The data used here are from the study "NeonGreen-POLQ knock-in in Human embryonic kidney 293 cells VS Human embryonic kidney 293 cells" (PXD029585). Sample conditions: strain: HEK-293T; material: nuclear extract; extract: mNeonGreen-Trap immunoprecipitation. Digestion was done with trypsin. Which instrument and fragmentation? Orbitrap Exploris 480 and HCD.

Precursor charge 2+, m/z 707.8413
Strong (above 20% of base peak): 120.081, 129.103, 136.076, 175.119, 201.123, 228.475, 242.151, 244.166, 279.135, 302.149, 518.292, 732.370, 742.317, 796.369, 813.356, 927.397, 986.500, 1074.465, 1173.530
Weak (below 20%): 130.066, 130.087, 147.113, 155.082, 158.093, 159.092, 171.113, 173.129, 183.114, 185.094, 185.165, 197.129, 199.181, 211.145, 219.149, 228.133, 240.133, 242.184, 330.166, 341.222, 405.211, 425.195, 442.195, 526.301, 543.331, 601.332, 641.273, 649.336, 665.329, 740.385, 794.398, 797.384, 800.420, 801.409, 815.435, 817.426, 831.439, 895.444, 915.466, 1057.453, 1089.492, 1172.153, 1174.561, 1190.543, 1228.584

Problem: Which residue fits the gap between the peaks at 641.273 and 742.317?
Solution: The gap equals 101.044 and corresponds to threonine (T), which has a residue mass of 101.048.

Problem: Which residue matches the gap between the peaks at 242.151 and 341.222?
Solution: A residue mass of 99.068, that of valine (V), matches the observed gap of 99.071.

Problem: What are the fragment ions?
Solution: y1 +R at 175.12; y3 +FC at 425.20; y5 +SE at 641.27; y6 +T at 742.32; y7 +A at 813.36; y8 +N at 927.40; y9 +F at 1074.47; y10 +V at 1173.53; b3 +GAI at 242.15; b4 +V at 341.22; y1-NH3 at 158.09; y9-NH3 at 1057.45; immonium F at 120.08

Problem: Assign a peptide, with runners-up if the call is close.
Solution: GAIVFNATSEFCR (0.99)
Probable second peptide in the scan: KLPGFPTQDDEVMM[+15.9949]LTER (3+), giving b2 at 242.18; y3 at 405.21; y4 at 518.29; b5 at 543.33; y5 at 665.33; y6 at 796.37; b11 at 1228.58